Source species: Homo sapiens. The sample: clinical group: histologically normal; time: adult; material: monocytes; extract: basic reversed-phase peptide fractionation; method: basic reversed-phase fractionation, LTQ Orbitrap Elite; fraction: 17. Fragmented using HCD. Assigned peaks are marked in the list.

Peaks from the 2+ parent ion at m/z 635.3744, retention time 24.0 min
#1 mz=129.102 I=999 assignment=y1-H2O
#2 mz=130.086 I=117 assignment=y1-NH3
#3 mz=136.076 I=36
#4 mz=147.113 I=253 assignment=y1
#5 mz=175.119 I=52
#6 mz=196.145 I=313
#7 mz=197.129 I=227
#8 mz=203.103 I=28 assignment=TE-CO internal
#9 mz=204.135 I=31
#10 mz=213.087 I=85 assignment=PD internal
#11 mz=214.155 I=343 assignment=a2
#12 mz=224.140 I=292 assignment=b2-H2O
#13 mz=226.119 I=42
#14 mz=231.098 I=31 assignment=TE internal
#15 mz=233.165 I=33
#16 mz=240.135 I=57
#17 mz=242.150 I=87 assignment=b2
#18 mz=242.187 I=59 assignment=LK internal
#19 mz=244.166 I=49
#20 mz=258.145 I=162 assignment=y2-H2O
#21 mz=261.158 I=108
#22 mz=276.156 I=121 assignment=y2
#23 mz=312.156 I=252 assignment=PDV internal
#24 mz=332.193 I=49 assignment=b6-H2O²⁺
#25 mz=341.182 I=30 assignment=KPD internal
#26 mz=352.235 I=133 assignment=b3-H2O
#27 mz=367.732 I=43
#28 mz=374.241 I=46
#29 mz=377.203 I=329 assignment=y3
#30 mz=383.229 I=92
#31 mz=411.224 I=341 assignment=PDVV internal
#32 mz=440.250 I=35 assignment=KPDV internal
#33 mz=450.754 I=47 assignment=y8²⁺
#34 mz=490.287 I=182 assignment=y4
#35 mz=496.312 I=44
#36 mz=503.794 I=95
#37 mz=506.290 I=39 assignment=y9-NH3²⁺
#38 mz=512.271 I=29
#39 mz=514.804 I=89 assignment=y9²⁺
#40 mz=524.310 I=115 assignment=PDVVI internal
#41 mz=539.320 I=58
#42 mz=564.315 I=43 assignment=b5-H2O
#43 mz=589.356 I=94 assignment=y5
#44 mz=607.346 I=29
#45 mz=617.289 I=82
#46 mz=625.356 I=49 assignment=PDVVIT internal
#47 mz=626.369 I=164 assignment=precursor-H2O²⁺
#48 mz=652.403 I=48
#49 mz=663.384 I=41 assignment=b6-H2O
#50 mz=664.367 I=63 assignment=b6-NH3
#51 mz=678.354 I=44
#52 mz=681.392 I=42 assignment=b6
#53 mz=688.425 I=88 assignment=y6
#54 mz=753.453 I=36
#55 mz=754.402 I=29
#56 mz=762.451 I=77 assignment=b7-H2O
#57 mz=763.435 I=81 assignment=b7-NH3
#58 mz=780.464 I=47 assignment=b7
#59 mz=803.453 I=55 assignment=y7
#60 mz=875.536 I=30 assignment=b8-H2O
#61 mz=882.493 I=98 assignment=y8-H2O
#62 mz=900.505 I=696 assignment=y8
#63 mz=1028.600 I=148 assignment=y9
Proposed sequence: QLKPDVVITEK (secure, 99%)
Modified residues: none; Chemical formula: C57H100N14O18; Precursor error: +0.2 ppm; Share of listed intensity explained: 79%; Protein match: T-complex protein 1 subunit gamma (CCT3, P49368); Measured neutral mass: 1268.734 Da; Stretches of unproven order: Q1-L2